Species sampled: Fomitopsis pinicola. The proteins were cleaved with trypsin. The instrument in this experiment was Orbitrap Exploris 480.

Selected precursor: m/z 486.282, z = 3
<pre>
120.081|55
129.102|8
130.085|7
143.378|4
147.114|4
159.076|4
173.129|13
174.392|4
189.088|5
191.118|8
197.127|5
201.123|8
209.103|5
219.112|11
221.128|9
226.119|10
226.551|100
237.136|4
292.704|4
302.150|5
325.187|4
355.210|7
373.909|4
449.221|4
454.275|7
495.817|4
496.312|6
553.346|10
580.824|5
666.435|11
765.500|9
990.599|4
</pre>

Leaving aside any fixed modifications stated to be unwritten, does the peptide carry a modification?
None to report.

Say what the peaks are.
- 147.11: y1 +K
- 355.21: y3 +HA
- 454.28: y4 +V
- 553.35: y5 +V
- 666.44: y6 +L
- 765.50: y7 +V
- 990.60: y9 +PQ
- 495.82: y9++
- 219.11: b2 +FA
- 129.10: y1-H2O
- 130.09: y1-NH3
- 201.12: y2-NH3
- 302.15: b3-H2O
- 449.22: b4-H2O
- 191.12: a2
- 209.10: int(HA)
- 226.12: int(PQ)
- 237.14: int(VH)
- 325.19: int(PQV)
- 120.08: imm(F)

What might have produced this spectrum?
FATFPQVLVVHAK, high, 99%

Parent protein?
Ubiquitin carboxyl-terminal hydrolase (FOMPIDRAFT_161665, S8DTB6, Fomitopsis schrenkii), residues 542 to 554.

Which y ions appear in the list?
y1, y3, y4, y5, y6, y7 and y9.

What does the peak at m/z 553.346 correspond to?
The peak at m/z 553.346 is y5: the last 5 residues (VVHAK), charge 1+.